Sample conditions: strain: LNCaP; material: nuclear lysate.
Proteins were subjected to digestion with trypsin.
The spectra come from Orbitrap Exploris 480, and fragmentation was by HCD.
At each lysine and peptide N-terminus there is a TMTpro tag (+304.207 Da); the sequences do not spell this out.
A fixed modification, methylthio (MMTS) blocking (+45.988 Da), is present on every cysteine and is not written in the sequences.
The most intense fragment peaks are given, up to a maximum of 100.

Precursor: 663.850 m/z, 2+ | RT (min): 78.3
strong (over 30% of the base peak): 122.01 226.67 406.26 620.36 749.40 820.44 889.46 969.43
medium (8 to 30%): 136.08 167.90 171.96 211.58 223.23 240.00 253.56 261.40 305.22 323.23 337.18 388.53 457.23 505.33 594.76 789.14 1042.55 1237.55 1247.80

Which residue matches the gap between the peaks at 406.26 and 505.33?
The separation is 99.07, consistent with valine (V) at residue mass 99.07.

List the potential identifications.
- TVDEACLLL (0.99)

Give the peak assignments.
whole tag (305.22), b1 (406.26), b2 (505.33), b3 (620.36), b4 (749.40), b5 (820.44), b6 (969.43)

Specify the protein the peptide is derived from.
Regulation of nuclear pre-mRNA domain-containing protein 1B (RPRD1B, Q9NQG5), residues 229 to 237.